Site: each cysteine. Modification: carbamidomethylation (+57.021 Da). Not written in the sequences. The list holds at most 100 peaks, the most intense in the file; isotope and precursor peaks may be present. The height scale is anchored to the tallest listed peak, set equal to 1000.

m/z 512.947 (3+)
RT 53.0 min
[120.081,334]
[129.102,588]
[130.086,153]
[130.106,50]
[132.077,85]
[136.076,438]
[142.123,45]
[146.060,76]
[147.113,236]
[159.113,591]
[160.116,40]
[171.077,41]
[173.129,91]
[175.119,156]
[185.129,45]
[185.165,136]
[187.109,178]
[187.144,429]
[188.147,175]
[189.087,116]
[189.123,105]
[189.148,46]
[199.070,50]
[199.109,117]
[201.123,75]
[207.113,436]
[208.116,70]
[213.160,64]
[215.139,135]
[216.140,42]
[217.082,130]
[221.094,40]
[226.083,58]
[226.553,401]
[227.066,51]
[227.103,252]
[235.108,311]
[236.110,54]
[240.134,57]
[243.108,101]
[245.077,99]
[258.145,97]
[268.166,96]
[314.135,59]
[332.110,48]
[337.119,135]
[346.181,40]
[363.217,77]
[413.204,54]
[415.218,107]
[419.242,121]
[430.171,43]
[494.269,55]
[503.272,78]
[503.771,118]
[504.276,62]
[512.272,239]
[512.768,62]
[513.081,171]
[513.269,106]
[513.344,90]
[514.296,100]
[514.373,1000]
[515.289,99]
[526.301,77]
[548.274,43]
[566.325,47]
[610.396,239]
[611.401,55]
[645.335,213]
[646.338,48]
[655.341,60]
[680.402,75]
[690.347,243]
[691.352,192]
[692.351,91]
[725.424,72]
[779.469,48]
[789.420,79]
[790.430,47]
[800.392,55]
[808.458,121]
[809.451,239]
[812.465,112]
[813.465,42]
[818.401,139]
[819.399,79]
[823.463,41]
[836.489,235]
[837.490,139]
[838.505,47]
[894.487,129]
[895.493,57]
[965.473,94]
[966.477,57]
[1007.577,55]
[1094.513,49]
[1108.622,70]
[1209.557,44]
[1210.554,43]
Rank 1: SVNQTLDVYEKLK
Reliability: 0.99
Chemical formula: C68H113N17O23; Monoisotopic mass: 1535.8195 Da; Intensity explained: 20%; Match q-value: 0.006; Protein match: Phosphomannomutase (Ferpe_0261, H9UA64); Location: 390-402; Organism: Fervidobacterium pennivorans; Observed mass: 1535.819 Da
Interpreted peaks:
- y(1)-H2O, 129.102
- y(1)-NH3, 130.086
- y(1)-H2O M+1, 130.106
- imm Y, 136.076
- y(1), 147.113
- a(2), 159.113
- a(2) M+1, 160.116
- b(2), 187.109
- y(5), 680.402
- y(6), 779.469
- y(7), 894.487
- y(7) M+1, 895.493
- y(8), 1007.577
- y(9), 1108.622

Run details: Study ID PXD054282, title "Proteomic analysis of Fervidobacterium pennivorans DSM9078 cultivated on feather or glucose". Origin (species): Fervidobacterium pennivorans DSM 9078. Recorded for this sample: strain: DSM 9078; genome: CP003260. The protease here was trypsin. Mass spectrometer used: Orbitrap Exploris 480.